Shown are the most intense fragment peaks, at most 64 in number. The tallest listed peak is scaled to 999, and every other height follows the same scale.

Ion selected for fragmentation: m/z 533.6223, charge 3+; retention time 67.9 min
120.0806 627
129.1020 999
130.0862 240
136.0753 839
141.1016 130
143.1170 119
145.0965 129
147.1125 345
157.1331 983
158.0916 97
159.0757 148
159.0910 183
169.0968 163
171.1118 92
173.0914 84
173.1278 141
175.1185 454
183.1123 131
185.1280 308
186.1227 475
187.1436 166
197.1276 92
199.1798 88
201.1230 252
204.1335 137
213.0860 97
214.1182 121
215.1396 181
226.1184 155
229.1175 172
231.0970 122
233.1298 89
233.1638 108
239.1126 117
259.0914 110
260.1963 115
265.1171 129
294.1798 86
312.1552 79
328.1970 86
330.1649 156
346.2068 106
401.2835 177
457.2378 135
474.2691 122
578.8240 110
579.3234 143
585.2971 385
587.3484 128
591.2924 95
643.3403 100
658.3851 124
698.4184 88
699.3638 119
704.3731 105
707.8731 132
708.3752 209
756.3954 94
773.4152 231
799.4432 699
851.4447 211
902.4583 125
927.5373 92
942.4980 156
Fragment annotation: 175.1185 -> y1 +R; 401.2835 -> y3 +LI; 799.4432 -> y6 +PWD; 927.5373 -> y7 +K; 578.8240 -> y10 2+ +TGA; 643.3403 -> y11 2+ +E; 707.8731 -> y12 2+ +E; 185.1280 -> b2 +AI; 158.0916 -> y1-NH3; 157.1331 -> a2; 159.0910 -> W immonium; 579.3234 -> y10 2+ iso1; 708.3752 -> y12 2+ iso1
Likeliest peptide: AIEETGAKPWDLIR
Match probability: 99%
Modified residues: none | Elemental formula: C72H115N19O22 | Precursor mass error: -0.8 ppm | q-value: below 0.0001 | Species: Phaeocystis antarctica | Precursor neutral mass: 1597.845 Da

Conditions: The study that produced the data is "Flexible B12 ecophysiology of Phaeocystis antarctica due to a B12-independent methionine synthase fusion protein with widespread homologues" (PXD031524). The sample was sourced from Phaeocystis antarctica. Digestion enzyme: trypsin. Measured on Q Exactive.